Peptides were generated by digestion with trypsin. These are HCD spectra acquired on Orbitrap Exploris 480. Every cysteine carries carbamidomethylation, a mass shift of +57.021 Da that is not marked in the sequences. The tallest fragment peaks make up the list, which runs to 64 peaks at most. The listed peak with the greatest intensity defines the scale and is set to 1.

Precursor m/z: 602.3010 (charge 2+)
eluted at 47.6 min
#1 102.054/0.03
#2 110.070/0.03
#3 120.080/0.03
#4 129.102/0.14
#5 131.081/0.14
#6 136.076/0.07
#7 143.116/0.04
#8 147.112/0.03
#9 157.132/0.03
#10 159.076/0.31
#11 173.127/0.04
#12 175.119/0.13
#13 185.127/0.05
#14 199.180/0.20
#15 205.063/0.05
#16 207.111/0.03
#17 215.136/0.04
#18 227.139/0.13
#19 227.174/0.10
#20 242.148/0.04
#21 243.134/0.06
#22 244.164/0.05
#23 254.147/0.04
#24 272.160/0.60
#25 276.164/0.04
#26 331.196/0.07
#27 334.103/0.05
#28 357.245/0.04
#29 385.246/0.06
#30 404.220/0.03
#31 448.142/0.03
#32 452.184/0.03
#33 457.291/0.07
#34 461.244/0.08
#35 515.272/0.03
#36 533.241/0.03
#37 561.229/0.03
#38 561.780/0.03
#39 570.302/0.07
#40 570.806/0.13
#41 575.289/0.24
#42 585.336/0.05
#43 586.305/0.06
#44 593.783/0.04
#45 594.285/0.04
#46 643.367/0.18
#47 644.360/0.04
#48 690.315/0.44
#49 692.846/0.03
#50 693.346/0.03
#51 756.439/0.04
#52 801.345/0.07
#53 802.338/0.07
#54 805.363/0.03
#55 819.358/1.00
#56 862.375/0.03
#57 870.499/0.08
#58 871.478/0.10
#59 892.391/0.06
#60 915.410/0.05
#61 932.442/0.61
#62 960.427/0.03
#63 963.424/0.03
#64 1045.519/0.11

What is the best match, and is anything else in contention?
1. SALLEDNGQTR | 0.99

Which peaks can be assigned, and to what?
[(102.054, "Imm-E"), (131.081, "a2"), (157.132, "internal AL-CO"), (159.076, "b2"), (175.119, "y1"), (185.127, "internal AL"), (199.180, "internal LL-CO"), (215.136, "internal LE-CO"), (227.174, "internal LL"), (243.134, "internal LE"), (244.164, "a3"), (254.147, "b3-H2O"), (272.160, "b3"), (276.164, "y2"), (385.246, "b4"), (404.220, "y3"), (461.244, "y4"), (575.289, "y5"), (593.783, "parent-NH3 2+"), (594.285, "parent-NH3 2+ M+1"), (690.315, "y6"), (801.345, "y7-H2O"), (802.338, "y7-NH3"), (819.358, "y7"), (915.410, "y8-NH3"), (932.442, "y8"), (1045.519, "y9")]